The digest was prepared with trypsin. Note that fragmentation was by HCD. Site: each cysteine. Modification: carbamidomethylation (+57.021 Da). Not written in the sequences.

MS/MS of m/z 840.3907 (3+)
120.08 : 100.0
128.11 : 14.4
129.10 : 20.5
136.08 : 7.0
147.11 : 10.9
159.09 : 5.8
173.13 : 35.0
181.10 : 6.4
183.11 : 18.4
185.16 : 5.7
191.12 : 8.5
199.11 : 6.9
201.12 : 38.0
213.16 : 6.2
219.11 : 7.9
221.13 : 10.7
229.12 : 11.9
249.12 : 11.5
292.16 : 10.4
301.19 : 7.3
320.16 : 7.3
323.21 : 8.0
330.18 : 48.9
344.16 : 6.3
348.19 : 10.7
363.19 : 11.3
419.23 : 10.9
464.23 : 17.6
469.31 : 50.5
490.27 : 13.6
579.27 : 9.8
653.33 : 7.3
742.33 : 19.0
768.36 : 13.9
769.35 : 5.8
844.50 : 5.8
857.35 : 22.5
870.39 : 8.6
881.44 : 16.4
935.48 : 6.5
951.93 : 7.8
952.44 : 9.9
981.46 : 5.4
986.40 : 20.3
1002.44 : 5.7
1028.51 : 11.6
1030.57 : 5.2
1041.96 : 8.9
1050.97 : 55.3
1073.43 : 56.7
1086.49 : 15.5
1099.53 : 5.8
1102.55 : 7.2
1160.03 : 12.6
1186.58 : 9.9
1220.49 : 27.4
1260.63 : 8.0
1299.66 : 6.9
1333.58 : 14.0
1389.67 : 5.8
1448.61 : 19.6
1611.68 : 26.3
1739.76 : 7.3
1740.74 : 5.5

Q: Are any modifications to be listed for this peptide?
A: No, none to report.

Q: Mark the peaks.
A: 147.11 y1, 363.19 y3, 464.23 y4, 579.27 y5, 742.33 y6, 857.35 y7, 986.40 y8, 1073.43 y9, 1220.49 y10, 1333.58 y11, 1448.61 y12, 1611.68 y13, 1739.76 y14, 870.39 y14(2+), 951.93 y15(2+), 1002.44 y16(2+), 1050.97 y17(2+), 1086.49 y18(2+), 1160.03 y19(2+), 201.12 b2, 348.19 b3, 419.23 b4, 1186.58 b10, 1299.66 b11, 129.10 y1-18, 1041.96 y17-18(2+), 183.11 b2-18, 330.18 b3-18, 173.13 a2, 181.10 internal-PT-18, 191.12 internal-FA-28, 199.11 internal-PT, 219.11 internal-FA, 221.13 internal-TF-28, 229.12 internal-DL, 249.12 internal-TF, 292.16 internal-YK, 320.16 internal-TFA, 490.27 internal-PTYK, 653.33 internal-PTYKY, 768.36 internal-PTYKYD, 120.08 immonium F, 136.08 immonium Y

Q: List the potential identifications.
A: VTFAPTYKYDLFSEDYDTSEK (0.99)

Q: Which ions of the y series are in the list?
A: y1, y3, y4, y5, y6, y7, y8, y9, y10, y11, y12, y13, y14, y15, y16, y17, y18 and y19.

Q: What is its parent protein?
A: Synaptojanin-1 (Synj1, Q8CHC4, Mus musculus), residues 778 to 798.

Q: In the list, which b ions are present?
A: b2, b3, b4, b10 and b11.

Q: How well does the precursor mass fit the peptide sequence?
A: Expected m/z 840.3882; deviation +3.0 ppm.